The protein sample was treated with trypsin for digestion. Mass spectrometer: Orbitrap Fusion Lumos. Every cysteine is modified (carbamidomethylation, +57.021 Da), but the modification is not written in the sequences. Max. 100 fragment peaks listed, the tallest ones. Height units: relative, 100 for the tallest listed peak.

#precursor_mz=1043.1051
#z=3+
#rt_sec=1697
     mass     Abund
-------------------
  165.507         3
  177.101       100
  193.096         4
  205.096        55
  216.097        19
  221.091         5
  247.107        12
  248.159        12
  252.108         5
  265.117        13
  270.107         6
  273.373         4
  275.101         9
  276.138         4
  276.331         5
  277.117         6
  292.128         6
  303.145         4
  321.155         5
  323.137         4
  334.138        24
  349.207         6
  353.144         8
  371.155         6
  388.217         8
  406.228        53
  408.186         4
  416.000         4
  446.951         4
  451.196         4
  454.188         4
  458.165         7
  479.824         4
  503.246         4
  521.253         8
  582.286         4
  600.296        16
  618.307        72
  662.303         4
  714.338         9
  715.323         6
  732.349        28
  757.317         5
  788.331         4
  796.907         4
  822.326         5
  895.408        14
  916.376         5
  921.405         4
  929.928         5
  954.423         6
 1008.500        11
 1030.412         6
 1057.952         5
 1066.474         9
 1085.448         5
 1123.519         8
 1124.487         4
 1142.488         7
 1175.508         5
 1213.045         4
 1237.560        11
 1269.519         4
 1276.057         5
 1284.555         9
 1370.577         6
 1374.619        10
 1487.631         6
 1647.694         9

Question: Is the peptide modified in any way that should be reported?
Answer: Yes, it has oxidation on M13.

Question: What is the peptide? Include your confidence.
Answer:
1. GFEYGSGFSGSEM[Oxidation]KGSEHNDLYNPDGTTK (99%)

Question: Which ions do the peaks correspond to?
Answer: a2 = 177.101, y6 = 618.307, b2 = 205.096, y4 = 406.228, y7 = 732.349, b3 = 334.138, y6-H2O = 600.296, y8 = 895.408, y2 = 248.159, y11 = 1237.560, y9 = 1008.500, y12 = 1374.619, y7-H2O = 714.338, y4-H2O = 388.217, y5 = 521.253, y10 = 1123.519, int SGF = 292.128, int PDG = 270.107, y7-NH3 = 715.323, y3 = 349.207, int PDGT = 371.155, int FE = 277.117, int YG = 221.091, int HN = 252.108, int YG-CO = 193.096, y5-H2O = 503.246, int M[Oxidation]K = 276.138

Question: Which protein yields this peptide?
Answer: Chorismate synthase (aroC, A5FB38), residues 243 to 271.

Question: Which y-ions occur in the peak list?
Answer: y2, y3, y4, y5, y6, y7, y8, y9, y10, y11 and y12.

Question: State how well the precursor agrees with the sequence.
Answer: The theoretical m/z is 1043.1122, which gives an error of -6.8 ppm.